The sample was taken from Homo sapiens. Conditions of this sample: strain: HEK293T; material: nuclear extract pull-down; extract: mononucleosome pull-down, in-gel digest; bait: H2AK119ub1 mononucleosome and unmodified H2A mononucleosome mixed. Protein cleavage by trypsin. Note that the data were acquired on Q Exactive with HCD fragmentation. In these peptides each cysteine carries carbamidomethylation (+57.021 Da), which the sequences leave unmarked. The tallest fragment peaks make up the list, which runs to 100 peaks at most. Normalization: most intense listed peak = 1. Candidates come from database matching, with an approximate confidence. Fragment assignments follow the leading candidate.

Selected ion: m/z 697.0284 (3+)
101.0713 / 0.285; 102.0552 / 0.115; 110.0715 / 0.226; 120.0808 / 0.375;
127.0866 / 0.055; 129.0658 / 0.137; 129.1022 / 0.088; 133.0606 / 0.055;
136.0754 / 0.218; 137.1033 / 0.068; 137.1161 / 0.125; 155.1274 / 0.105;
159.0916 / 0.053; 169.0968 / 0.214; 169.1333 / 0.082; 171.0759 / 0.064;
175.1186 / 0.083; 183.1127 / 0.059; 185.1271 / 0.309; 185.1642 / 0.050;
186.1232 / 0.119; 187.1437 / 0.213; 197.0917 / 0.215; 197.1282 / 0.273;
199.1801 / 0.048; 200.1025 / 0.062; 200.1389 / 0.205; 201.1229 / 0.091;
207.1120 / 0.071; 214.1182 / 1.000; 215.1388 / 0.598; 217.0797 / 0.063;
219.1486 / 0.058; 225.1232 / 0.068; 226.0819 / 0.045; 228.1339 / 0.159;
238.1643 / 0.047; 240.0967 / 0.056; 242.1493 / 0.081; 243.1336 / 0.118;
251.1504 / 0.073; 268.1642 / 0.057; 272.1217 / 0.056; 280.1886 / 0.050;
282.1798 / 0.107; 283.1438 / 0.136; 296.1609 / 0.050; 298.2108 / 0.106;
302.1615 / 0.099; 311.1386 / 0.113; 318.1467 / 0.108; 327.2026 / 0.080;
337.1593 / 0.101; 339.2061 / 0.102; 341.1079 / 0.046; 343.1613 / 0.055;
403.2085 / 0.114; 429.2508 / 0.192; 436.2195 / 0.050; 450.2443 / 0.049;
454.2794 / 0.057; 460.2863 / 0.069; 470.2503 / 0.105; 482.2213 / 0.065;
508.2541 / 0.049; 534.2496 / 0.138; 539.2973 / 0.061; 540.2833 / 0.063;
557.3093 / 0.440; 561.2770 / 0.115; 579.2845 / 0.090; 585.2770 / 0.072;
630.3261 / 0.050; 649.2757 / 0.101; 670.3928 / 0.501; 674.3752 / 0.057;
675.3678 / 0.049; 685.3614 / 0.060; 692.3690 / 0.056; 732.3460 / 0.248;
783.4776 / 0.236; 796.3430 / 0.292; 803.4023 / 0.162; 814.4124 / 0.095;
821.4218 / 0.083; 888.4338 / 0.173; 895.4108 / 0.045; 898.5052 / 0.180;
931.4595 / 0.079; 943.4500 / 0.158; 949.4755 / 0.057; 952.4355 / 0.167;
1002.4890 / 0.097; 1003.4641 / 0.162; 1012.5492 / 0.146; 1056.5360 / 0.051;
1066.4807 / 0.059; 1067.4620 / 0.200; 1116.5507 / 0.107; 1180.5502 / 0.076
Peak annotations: y(1) +R[Label:13C(6)15N(4)] (185.1271); y(2) +I (298.2108); y(3) +M (429.2508); y(4) +Q (557.3093); y(5) +L (670.3928); y(6) +L (783.4776); y(7) +D (898.5052); y(8) +N (1012.5492); b(2) +EI (243.1336); b(5) +AQH (579.2845); b(6) +L (692.3690); b(7) +E (821.4218); b(8) +Q (949.4755); y(4)-H2O (539.2973); y(4)-NH3 (540.2833); b(2)-H2O (225.1232); b(3)-H2O (296.1609); b(5)-H2O (561.2770); b(7)-H2O (803.4023); b(8)-H2O (931.4595); a(1) (102.0552); a(2) (215.1388); AQH internal (337.1593); NDL internal (343.1613); IAQH internal (450.2443); QHLE internal (508.2541); immonium Q (101.0713); immonium H (110.0715)
Proposed sequence: EIAQHLEQQNDLLQMIR[Label:13C(6)15N(4)]
ID confidence: firm, 99%
Modifications: a heavy SILAC label on R17
Precursor mass error: -1.3 ppm
Backbone bonds with an ion: 13 of 16
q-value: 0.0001
Source protein: Nuclear apoptosis-inducing factor 1 (NAIF1, Q69YI7)
Location: 242-258